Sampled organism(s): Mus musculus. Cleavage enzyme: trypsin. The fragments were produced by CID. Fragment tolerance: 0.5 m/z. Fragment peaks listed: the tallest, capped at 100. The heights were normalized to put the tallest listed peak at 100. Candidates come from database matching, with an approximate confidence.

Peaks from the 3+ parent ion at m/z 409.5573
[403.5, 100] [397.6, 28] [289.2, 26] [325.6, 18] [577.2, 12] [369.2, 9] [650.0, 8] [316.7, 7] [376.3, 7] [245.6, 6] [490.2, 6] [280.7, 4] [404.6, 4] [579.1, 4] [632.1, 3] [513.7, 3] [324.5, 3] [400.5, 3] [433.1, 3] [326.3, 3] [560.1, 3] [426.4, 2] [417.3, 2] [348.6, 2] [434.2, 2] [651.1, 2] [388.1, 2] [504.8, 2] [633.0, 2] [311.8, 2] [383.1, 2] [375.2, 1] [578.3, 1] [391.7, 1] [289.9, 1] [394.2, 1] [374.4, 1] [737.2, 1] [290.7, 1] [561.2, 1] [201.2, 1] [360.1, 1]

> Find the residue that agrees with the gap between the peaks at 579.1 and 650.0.
Spacing 70.9 -> alanine (A), residue mass 71.0.

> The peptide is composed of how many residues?
Number of residues: 9.

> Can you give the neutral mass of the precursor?
Multiplying (m/z − 1.00728) by 3 gives a neutral mass of 1225.650 Da.

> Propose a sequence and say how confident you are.
LSYNTASNK(tmt)
Probability: 0.99

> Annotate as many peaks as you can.
245.6: y2²⁺; 289.2: y3²⁺; 324.5: y4²⁺; 325.6: b6²⁺; 369.2: b7²⁺; 376.3: y1; 403.5: p-H2O³⁺; 490.2: y2; 513.7: y7²⁺; 560.1: y3-NH3; 577.2: y3; 578.3: y3+i; 579.1: b5; 650.0: b6; 651.1: b6+i

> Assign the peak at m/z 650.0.
Peak at m/z 650.0, assigned b6: the first 6 residues (LSYNTA), charge 1+.

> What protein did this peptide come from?
Large ribosomal subunit protein eL34 (Rpl34, Q9D1R9), residues 11 to 19.